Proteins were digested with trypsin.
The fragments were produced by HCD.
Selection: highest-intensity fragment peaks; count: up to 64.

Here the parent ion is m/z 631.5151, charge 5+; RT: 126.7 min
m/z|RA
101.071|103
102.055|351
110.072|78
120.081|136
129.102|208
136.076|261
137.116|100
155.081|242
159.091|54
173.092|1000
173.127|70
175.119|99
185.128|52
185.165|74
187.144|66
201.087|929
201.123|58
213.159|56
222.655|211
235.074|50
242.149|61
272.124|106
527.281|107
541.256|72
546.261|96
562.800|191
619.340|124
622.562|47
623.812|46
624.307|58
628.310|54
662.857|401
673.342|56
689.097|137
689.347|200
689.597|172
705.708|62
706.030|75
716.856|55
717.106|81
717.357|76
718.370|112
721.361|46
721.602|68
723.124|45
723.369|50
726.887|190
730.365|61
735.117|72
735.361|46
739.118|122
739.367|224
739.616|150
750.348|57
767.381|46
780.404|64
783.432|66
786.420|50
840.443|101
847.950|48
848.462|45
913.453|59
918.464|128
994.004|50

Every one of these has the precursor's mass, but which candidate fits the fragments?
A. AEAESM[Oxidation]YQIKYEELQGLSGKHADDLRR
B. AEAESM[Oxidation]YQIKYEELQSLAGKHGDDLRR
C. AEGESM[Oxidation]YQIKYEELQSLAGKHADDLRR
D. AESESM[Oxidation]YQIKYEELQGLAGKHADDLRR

B. Compare the matched b and y ions: 12 for A, 15 for B, 3 for C and 3 for D.

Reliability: very strong
Assigned peaks:
mz,ion
175.119,y1 +R
222.655,y3 2+ +LR
527.281,y9 2+
562.800,y10 2+ +A
619.340,y11 2+ +L
662.857,y12 2+ +S
726.887,y13 2+ +Q
783.432,y14 2+ +L
847.950,y15 2+ +E
994.004,y17 2+ +YE
705.708,y18 3+ +K
840.443,y21 3+ +YQI
918.464,y23 3+ +SM[Oxidation]
201.087,b2 +AE
272.124,b3 +A
718.370,y13-NH3 2+
173.092,a2
173.127,int. SL-CO
185.128,int. LA
201.123,int. SL
235.074,int. SM[Oxidation]
242.149,int. QI
101.071,imm(Q)
102.055,imm(E)
110.072,imm(H)
136.076,imm(Y)